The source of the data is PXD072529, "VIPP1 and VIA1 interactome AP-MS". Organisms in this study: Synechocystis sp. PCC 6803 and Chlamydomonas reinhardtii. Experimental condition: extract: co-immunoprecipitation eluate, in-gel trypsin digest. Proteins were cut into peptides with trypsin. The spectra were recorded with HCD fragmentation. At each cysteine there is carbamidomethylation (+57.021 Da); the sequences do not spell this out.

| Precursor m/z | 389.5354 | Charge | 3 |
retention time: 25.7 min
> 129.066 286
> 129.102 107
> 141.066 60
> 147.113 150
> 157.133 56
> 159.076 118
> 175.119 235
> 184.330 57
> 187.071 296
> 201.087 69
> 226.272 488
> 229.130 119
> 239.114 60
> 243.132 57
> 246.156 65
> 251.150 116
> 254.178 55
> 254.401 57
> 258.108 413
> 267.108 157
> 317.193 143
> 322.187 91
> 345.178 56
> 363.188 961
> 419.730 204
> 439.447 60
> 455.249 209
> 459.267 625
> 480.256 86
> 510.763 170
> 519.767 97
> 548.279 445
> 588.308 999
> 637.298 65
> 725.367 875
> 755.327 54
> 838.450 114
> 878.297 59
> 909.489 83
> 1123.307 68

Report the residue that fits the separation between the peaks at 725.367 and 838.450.
For a gap of 113.083, the match is leucine or isoleucine (L/I), with residue mass 113.084.

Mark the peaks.
| m/z | ion |
|---|---|
| 588.308 | y6 |
| 363.188 | y7++ |
| 725.367 | y7 |
| 459.267 | y5 |
| 548.279 | y11++ |
| 258.108 | b3 |
| 187.071 | internal GE |
| 129.066 | b2 |
| 175.119 | y1 |
| 455.249 | y9++ |
| 419.730 | y8++ |
| 510.763 | y10-H2O++ |
| 267.108 | internal HE |
| 317.193 | y3 |
| 229.130 | y2-NH3 |
| 159.076 | internal GE-CO |
| 251.150 | internal LH |
| 838.450 | y8 |
| 519.767 | y10++ |
| 322.187 | internal ALH |
| 909.489 | y9 |
| 201.087 | internal EA |
| 246.156 | y2 |
| 239.114 | internal HE-CO |

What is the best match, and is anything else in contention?
#1 AGEALHEAAAAR (99%)

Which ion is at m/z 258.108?
What appears at m/z 258.108 is b3, namely the first 3 residues (AGE), charge 1+.

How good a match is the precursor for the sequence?
Calculation gives m/z 389.5353, hence an error of +0.3 ppm.